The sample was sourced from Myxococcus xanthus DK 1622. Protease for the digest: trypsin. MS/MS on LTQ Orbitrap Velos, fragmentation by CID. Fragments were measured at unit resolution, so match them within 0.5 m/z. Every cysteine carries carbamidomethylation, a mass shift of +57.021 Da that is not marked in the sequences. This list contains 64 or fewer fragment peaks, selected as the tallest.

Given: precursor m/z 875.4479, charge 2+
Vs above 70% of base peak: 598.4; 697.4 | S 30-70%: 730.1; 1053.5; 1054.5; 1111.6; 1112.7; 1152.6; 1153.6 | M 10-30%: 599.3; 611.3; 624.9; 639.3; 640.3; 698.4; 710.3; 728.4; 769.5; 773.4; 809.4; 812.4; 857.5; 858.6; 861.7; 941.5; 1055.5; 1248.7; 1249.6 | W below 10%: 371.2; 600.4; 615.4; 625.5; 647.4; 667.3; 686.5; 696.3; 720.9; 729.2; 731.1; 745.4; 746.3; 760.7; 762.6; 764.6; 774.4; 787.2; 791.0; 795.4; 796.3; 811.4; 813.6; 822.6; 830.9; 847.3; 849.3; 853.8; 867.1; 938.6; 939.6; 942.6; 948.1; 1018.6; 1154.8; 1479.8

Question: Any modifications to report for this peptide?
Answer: The answer is no.

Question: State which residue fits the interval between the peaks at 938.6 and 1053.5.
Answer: The match is aspartate (D): gap 114.9, residue mass 115.0.

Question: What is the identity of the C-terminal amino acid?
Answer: R, that is, arginine.

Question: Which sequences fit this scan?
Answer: GFSPLHGLEDVPQTPR
Confidence: 99%

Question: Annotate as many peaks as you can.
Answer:
mz,ion
598.4,y(5)
697.4,y(6)
1152.6,b(11)
1111.6,y(10)
730.1,y(13)^2
1053.5,b(10)
1054.5,y(9)
1112.7,y(10)+i
1153.6,b(11)+i
639.3,b(6)
698.4,y(6)+i
941.5,y(8)
599.3,y(5)+i
624.9,y(11)^2
812.4,y(7)
1248.7,y(11)
1055.5,y(9)+i
611.3,a(6)
809.4,b(8)
773.4,y(14)^2
640.3,b(6)+i
696.3,b(7)
942.6,y(8)+i
720.9,y(13)-H2O^2
813.6,y(7)+i
938.6,b(9)
795.4,y(7)-NH3
371.2,b(4)-H2O

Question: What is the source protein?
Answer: Penicillin acylase family protein (MXAN_2906, Q1D8A6), residues 515 to 530.

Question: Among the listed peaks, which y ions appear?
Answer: y5, y6, y7, y8, y9, y10, y11, y13 and y14.